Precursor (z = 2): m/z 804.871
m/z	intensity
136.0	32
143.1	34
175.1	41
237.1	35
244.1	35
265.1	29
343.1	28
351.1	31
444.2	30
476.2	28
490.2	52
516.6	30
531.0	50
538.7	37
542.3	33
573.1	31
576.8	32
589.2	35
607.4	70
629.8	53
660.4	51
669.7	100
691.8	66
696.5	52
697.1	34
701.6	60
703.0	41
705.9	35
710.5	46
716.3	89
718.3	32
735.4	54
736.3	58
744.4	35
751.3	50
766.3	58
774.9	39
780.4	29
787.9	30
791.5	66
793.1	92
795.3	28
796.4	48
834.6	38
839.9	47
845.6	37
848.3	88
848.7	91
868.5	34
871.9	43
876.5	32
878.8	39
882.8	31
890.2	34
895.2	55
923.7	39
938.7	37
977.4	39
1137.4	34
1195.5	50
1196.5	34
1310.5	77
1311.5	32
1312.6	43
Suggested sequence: AVQDSMELQMTAER
ID confidence: 0.99
PTMs: none; Elemental formula: C64H109N19O25S2; Monoisotopic mass: 1607.7283 Da; Intensity explained: 19%; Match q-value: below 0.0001; Organism: Trichodesmium erythraeum
Assignments: 175.1 y1, 476.2 y4, 607.4 y5, 735.4 y6, 848.7 y7, 977.4 y8, 1195.5 y10, 1310.5 y11, 143.1 a2, 1196.5 y10 M+1, 1311.5 y11 M+1

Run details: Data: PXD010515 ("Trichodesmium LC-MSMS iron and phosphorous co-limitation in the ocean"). Sampled organism(s): Trichodesmium erythraeum IMS101. The sample: strain: IMS101. enzyme=trypsin. Instrument = Orbitrap Fusion. Fragment masses are of low resolution, good to about 0.5 m/z.